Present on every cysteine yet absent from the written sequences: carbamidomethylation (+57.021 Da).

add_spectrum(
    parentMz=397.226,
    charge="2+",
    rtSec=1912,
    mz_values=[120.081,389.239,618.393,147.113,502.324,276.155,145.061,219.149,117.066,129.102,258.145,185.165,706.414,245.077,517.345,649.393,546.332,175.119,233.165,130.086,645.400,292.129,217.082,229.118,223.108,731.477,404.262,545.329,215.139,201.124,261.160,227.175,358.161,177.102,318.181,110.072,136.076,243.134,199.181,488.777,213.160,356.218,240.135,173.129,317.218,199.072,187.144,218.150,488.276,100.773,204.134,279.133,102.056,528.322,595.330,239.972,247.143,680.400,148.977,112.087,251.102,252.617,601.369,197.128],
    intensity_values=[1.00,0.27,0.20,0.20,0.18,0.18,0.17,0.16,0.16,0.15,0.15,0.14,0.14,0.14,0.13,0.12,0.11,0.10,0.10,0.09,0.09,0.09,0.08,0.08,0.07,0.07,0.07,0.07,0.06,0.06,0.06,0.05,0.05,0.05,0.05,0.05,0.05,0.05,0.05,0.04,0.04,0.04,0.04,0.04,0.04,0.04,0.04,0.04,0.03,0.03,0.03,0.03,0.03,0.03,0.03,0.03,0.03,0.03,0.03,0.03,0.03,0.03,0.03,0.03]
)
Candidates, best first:
#1 SGFILEK [0.99]
Mods: none
Molecular formula: C37H60N8O11
Calculated monoisotopic mass: 792.4382 Da
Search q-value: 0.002
From protein: Glutamine synthetase (glnA1, P9WN39)
Termini: one end was not made by the enzyme
Order taken from the database: none
Fragment matches:
| m/z | ion |
|---|---|
| 102.056 | imm(E) |
| 117.066 | a2+ |
| 120.081 | imm(F) |
| 129.102 | y1-H2O+ |
| 130.086 | y1-NH3+ |
| 145.061 | b2+ |
| 147.113 | y1+ |
| 199.181 | int IL-CO |
| 215.139 | int LE-CO |
| 227.175 | int IL |
| 233.165 | int FI-CO |
| 243.134 | int LE |
| 258.145 | y2-H2O+ |
| 261.160 | int FI |
| 276.155 | y2+ |
| 292.129 | b3+ |
| 318.181 | int GFI |
| 356.218 | int ILE |
| 389.239 | y3+ |
| 502.324 | y4+ |
| 649.393 | y5+ |
| 706.414 | y6+ |

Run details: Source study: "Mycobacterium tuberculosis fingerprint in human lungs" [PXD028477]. Organisms in this study: Homo sapiens and Mycobacterium tuberculosis H37Rv. Sample conditions: material: exhaled breath condensate; extract: total protein, trypsin digest. Digestion was done with trypsin. Analysis was carried out on Q Exactive HF-X.